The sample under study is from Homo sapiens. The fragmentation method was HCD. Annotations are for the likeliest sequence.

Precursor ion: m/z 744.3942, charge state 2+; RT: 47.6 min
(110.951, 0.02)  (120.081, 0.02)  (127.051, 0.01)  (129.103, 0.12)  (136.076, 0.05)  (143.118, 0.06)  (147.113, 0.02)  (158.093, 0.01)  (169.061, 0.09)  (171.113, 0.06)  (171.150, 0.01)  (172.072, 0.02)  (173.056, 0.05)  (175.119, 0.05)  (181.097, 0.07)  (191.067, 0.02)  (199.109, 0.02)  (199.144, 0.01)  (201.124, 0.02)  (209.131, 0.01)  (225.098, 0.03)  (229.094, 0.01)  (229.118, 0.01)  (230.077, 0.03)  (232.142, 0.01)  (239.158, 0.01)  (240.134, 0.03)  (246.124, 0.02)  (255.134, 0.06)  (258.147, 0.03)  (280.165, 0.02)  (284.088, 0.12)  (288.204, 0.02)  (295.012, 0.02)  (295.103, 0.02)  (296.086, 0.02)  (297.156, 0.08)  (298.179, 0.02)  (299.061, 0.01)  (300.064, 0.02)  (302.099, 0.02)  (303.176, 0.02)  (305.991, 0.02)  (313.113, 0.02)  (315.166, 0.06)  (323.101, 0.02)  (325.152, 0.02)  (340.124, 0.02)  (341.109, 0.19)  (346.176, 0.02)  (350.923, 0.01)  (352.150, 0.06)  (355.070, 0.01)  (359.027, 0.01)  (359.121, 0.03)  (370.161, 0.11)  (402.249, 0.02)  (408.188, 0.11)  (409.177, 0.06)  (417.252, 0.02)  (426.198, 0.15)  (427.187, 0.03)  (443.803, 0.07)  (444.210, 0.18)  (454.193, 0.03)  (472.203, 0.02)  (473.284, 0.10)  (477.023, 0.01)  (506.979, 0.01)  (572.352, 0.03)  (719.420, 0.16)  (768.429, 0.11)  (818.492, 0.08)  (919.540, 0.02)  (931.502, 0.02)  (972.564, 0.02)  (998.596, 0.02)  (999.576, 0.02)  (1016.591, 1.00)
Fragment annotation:
Imm-F 120.081
int. GI-28 143.118
y1-17 158.093
b2-18 169.061
int. GI 171.113
int. GD 173.056
y1 175.119
int. PT-18 181.097
int. PT 199.109
int. TV 201.124
int. GDG 230.077
y2 232.142
int. PTV-18 280.165
b3-18 284.088
int. PTV 298.179
b3 302.099
y3 303.176
b4-18 341.109
b4 359.121
y4 402.249
int. VFVA 417.252
a5 444.210
b5-18 454.193
b5 472.203
y5 473.284
y6 572.352
y7 719.420
y8 818.492
y9 919.540
y10-17 999.576
y10 1016.591
Sequences that fit:
#1 EGDGIPTVFVAVAGR (secure)
Mods: none
Formula: C66H106N18O21
Calculated monoisotopic mass: 1486.7780 Da
Share of listed intensity explained: 61%
Cleavages seen: 12 of 14
Protein: Bifunctional phosphoribosylaminoimidazole carboxylase/phosphoribosylaminoimidazole succinocarboxamide synthetase (PAICS, P22234)
Protein positions: 317-331
Measured neutral mass: 1486.774 Da